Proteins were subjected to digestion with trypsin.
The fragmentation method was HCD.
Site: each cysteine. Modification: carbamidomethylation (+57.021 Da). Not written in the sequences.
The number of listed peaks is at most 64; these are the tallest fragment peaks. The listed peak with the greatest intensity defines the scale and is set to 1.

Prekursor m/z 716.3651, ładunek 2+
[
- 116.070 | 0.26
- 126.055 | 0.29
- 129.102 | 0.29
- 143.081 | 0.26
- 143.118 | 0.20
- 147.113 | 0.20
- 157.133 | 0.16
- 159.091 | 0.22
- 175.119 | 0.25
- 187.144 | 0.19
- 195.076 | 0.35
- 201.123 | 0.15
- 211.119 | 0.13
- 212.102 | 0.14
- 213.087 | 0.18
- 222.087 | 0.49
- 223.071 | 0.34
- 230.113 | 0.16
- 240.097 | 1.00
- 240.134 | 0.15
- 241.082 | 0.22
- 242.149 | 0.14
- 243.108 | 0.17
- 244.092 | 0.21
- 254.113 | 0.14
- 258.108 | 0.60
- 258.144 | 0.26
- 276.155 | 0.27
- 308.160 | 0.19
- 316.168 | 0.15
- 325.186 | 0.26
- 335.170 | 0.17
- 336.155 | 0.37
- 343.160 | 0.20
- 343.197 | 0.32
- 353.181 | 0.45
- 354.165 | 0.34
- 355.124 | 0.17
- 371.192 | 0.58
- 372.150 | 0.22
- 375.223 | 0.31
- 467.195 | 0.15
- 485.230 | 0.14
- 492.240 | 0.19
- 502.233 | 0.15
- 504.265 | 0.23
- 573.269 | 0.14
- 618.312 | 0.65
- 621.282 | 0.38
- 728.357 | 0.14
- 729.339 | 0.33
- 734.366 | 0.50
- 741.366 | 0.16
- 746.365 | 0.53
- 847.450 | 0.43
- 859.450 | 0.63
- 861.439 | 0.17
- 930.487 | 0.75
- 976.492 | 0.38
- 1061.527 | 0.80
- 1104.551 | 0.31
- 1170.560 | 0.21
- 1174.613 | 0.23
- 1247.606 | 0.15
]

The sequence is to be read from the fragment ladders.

Precursor record: m/z 716.3651 | charge 2+ | neutral mass 1430.716 Da.

The y-ion series, read from the C-terminus, with a start of 19.018 (water plus a proton):
y1 147.113: +128.095 = K
y2 276.155: +129.042 = E
y3 375.223: +99.068 = V
y4 504.265: +129.042 = E
y5 618.312: +114.047 = N
y6 746.365: +128.053 = Q
y7 859.450: +113.085 = L/I
y8 930.487: +71.037 = A
y9 1061.527: +131.040 = M
y10 1174.613: +113.086 = L/I
From the last y ion up to MH+: 257.11 = a gap consistent with A + W, or E + Q

b ions in order from the N-terminus, measured from a proton (1.007):
b2 258.108: +257.101 = a gap consistent with A + W, or C(+57.02) + P, or E + Q
b3 371.192: +113.084 = L/I
b4 502.233: +131.041 = M
b5 573.269: +71.036 = A

That gives <gap 257.101>LMALQNEVEK; these steps do not settle the rest. L is written for L/I.

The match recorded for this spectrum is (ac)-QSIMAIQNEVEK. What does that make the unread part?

257.101 = (ac)-QS (calculated 257.101)
Calculated mass 1430.708 Da; observed 1430.716 Da.

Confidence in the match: very strong, 99%
Fragment ions: 147.113 [y1]; 276.155 [y2]; 375.223 [y3]; 504.265 [y4]; 618.312 [y5]; 746.365 [y6]; 859.450 [y7]; 930.487 [y8]; 1061.527 [y9]; 1174.613 [y10]; 258.108 [b2]; 371.192 [b3]; 502.233 [b4]; 573.269 [b5]; 129.102 [y1-H2O]; 258.144 [y2-H2O]; 728.357 [y6-H2O]; 729.339 [y6-NH3]; 240.097 [b2-H2O]; 241.082 [b2-NH3]; 353.181 [b3-H2O]; 354.165 [b3-NH3]; 143.081 [a1]; 230.113 [a2]; 343.197 [a3]; 201.123 [SI internal]; 242.149 [IQ internal]; 243.108 [QN internal]; 244.092 [NE internal]; 316.168 [IMA internal]; 343.160 [NEV internal]; 372.150 [QNE internal]